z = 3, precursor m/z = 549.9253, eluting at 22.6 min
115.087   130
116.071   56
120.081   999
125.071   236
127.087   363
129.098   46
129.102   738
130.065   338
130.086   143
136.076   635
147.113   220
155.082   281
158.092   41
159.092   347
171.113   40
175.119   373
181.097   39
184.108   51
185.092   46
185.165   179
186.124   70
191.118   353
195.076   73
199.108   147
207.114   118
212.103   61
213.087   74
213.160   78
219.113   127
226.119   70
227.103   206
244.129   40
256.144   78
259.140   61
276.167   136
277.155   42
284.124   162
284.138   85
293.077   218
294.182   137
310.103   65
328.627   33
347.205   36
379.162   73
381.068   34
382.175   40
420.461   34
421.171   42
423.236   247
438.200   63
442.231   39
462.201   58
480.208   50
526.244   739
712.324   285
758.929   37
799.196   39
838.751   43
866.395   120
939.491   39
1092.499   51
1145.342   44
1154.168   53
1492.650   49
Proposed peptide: NPDKTPEGPWCFTR
ID confidence: near certain
Modifications: none
Formula: C73H106N20O22S
Calculated mass: 1646.7511 Da
Precursor mass error: +1.8 ppm
Share of listed intensity explained: 41%
Bonds covered: 8 of 13
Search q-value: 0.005
Observed mass: 1646.754 Da
What each peak is:
- 175.119: y1
- 276.167: y2
- 423.236: y3
- 526.244: y4
- 712.324: y5
- 866.395: y7
- 1092.499: y9
- 212.103: b2
- 158.092: y1-NH3
- 259.140: y2-NH3
- 195.076: b2-NH3
- 310.103: b3-NH3
- 438.200: b4-NH3
- 219.113: b4-H2O++
- 184.108: a2
- 284.124: int. PEG
- 442.231: int. PDKT
- 120.081: immonium F
- 159.092: immonium W

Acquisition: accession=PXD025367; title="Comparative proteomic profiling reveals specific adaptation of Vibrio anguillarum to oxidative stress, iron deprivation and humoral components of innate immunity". The study examines how the fish pathogen Vibrio anguillarum adapts its proteome to conditions mimicking vibriosis: growth phase, oxidative stress, iron limitation and exposure to salmon serum (complement). Cell pellets and secretomes were profiled by label-free proteomics. Cultures in LB with 2% salt (LBs20) at 25°C harvested at several OD600 values or grown in M9va with salmon serum; pellet and secretome separated, bead homogenization, TCA precipitation, trypsin digestion, nanoLC-MS/MS on Ultimate 3000 with Q Exactive. Sample details: organism: Vibrio anguillarum. The proteins underwent trypsin digestion. How were the spectra acquired? On Q Exactive, using HCD.